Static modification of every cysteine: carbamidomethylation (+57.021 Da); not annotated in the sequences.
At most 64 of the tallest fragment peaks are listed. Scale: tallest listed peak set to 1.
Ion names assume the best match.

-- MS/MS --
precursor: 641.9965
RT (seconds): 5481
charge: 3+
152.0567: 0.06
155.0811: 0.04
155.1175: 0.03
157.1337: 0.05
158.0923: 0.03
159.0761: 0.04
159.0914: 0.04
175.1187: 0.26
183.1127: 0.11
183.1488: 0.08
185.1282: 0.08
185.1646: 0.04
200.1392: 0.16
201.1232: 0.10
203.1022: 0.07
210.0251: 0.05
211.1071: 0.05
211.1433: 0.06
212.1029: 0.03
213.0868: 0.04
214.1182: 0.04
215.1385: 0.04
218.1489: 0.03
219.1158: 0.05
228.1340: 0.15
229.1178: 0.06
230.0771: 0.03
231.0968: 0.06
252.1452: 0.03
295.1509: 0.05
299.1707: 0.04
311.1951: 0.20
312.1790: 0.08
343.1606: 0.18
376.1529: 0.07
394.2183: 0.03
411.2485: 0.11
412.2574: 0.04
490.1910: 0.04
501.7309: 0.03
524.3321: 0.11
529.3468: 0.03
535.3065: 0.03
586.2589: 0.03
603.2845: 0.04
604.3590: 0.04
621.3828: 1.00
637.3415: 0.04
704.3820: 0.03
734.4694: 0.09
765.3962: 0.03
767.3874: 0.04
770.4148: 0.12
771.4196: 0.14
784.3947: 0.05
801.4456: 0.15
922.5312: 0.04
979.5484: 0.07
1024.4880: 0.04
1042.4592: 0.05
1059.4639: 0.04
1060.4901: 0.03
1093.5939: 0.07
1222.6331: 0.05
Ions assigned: 175.1187 y1, 312.1790 y2, 411.2485 y3, 524.3321 y4, 621.3828 y5, 311.1951 y5 2+, 734.4694 y6, 922.5312 y8, 979.5484 y9, 1093.5939 y10, 1222.6331 y11, 228.1340 b2, 343.1606 b3, 603.2845 b5, 1059.4639 b10, 158.0923 y1-NH3, 295.1509 y2-NH3, 394.2183 y3-NH3, 604.3590 y5-NH3, 211.1071 b2-NH3, 586.2589 b5-NH3, 1042.4592 b10-NH3, 200.1392 a2, 183.1488 IP-CO internal, 201.1232 DI-CO internal, 211.1433 IP internal, 229.1178 DI internal, 230.0771 ND internal, 376.1529 DIM[Oxidation] internal
Candidate: LNDIM[Oxidation]VENGGMIPLVHR, 99%
Modifications: oxidation on M5
Molecular formula: C82H138N24O25S2
Calculated mass: 1922.9706 Da
Intensity explained: 65%
Observed mass: 1922.968 Da
Stretches of unproven order: L1-N2, I4-M5

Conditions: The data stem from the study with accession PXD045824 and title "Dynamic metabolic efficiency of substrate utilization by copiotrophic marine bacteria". The study covers Alteromonas macleodii and Ruegeria pomeroyi DSS-3. Experimental condition: strain: DSS-3; material: cells; medium: glucose + acetate. Proteins were digested with trypsin. Measurements were performed with Orbitrap Fusion as the instrument.